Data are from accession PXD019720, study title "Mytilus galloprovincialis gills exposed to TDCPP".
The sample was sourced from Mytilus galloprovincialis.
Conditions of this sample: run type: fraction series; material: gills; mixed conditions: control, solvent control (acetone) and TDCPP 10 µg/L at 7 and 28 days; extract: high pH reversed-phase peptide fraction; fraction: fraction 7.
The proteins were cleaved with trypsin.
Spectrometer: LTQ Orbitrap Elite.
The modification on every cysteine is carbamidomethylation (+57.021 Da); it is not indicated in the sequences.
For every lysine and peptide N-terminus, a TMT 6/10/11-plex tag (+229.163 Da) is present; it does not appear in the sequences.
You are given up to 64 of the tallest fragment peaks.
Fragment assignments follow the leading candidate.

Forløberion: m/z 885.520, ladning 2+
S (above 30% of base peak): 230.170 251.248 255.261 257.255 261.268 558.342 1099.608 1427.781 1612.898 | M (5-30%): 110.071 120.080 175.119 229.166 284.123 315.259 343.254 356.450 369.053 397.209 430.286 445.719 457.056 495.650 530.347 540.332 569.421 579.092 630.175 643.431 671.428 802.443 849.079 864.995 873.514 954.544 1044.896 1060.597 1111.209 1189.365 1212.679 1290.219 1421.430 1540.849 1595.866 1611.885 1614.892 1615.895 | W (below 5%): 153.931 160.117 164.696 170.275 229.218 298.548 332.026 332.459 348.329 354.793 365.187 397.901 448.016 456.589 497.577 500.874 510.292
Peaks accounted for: 175.119 (y1) | 230.170 (cleaved tag) | 284.123 (int. PEG) | 315.259 (a1) | 343.254 (b1) | 397.209 (int. LPEG) | 430.286 (b2) | 510.292 (int. PEGLL) | 530.347 (a3) | 540.332 (b3-H2O) | 558.342 (b3) | 643.431 (a4) | 671.428 (b4) | 873.514 (y8) | 954.544 (b7) | 1099.608 (y10) | 1427.781 (y13)
Likeliest peptide: ISQLPEGLLSNLTR 99%
Mods: only the fixed ones
Calculated mass: 1769.0250 Da
Intensity explained: 35%
Stretches of unproven order: P5-E6, L8-T13